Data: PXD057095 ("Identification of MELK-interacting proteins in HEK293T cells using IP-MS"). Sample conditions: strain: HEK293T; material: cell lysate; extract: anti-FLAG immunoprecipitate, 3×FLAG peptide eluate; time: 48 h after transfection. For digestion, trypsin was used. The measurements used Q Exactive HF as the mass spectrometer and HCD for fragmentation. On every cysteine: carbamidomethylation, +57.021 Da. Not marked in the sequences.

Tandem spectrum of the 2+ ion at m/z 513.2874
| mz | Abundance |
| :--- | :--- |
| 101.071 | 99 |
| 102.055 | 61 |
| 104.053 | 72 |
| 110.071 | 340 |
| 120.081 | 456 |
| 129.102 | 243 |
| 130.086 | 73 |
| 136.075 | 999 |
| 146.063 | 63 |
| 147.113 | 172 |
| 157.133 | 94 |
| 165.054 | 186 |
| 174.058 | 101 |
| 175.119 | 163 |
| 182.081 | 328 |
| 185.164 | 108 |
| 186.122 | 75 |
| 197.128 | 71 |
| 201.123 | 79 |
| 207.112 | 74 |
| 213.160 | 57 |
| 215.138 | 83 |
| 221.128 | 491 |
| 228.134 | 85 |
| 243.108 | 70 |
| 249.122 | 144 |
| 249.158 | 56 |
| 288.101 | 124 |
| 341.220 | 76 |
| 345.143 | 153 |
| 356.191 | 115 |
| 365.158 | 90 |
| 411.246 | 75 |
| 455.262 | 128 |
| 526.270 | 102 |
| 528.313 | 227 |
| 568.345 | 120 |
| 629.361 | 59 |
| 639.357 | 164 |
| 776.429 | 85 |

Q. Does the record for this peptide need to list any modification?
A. Modifications to report: none.

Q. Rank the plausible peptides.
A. VIQNIIYY
Probability: 99%

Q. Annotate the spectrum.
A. y1+ 182.08 | y2+ 345.14 | b2+ 213.16 | b3+ 341.22 | b4+ 455.26 | b5+ 568.35 | a2+ 185.16 | int. IQN 356.19 | immonium Q 101.07 | immonium Y 136.08

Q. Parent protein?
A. Phosphorylase b kinase regulatory subunit beta (PHKB, Q93100), residues 830 to 837.

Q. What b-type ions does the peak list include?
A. b2, b3, b4 and b5.

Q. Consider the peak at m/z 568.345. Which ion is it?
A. The annotation at m/z 568.345 is b5+, which stands for the first 5 residues (VIQNI), charge 1+.